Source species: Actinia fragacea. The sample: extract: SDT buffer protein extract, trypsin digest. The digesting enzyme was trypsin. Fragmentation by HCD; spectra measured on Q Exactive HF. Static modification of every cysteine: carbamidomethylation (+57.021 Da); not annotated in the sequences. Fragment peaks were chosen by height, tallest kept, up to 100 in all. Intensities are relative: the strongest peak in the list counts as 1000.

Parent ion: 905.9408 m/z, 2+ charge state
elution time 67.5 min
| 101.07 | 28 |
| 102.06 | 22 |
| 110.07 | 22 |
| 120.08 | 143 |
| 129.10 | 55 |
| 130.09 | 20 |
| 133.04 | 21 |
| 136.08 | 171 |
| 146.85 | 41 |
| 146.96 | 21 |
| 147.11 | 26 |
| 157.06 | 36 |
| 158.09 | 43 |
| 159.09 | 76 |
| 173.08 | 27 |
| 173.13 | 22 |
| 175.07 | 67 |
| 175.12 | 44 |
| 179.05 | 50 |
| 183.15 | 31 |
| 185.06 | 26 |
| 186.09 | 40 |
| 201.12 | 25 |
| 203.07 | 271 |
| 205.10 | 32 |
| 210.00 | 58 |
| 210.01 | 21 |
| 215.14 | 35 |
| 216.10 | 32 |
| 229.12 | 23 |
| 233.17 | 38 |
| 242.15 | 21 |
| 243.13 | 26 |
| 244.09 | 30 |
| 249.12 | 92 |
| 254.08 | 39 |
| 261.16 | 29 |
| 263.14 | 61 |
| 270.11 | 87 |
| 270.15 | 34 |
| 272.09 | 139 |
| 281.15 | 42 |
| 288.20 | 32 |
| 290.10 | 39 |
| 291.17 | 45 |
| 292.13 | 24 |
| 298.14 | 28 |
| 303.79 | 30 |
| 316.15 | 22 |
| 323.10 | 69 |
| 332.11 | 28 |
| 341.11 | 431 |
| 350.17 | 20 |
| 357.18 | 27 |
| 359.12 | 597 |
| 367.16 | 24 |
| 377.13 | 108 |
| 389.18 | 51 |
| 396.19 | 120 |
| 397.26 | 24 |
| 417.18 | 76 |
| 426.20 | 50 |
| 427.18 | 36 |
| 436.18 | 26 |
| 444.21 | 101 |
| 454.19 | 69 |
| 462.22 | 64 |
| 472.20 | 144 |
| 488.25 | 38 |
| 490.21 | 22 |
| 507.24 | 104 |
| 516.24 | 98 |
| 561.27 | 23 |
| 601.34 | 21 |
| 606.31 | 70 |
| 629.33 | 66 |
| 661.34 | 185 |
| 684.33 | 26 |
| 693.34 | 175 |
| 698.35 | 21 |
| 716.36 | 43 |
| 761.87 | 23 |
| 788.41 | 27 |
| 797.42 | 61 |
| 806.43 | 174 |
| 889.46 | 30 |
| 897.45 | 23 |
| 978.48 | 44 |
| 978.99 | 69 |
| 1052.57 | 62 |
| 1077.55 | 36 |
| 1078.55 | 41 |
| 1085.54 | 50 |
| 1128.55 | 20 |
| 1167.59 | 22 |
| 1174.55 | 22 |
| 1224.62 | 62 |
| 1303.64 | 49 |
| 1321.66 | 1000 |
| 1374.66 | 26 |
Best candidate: DSSSIPGDFVLSVSESGK, probability 99%
Modified residues: none | Formula: C77H123N19O31 | Theoretical neutral mass: 1809.8632 Da | Precursor mass error: +2.1 ppm | Explained intensity: 58% | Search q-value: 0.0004 | Source protein: Crk-like protein isoform X1 (LOC116308624, A0A6P8J5J2) | Residues: 36-53 | Measured neutral mass: 1809.867 Da | Order taken from the database: D1-S2, F9-V10, S14-E15, S16-G17
Assigned peaks: imm. E = 102.06 | imm. F = 120.08 | y1-H2O = 129.10 | y1-NH3 = 130.09 | y1 = 147.11 | int SI-CO = 173.13 | a2 = 175.07 | b2-H2O = 185.06 | int SI = 201.12 | b2 = 203.07 | int PGD = 270.11 | b3-H2O = 272.09 | b3 = 290.10 | y3 = 291.17 | int VSE-H2O = 298.14 | int VSE = 316.15 | b4-H2O = 359.12 | b4 = 377.13 | int PGDF = 417.18 | a5 = 462.22 | b5-H2O = 472.20 | b5 = 490.21 | y5 = 507.24 | int PGDFV = 516.24 | y6 = 606.31 | int PGDFVL = 629.33 | y13++ = 661.34 | y7 = 693.34 | y8-H2O = 788.41 | y8 = 806.43 | y10 = 1052.57 | y11 = 1167.59 | y12 = 1224.62 | y13-H2O = 1303.64 | y13 = 1321.66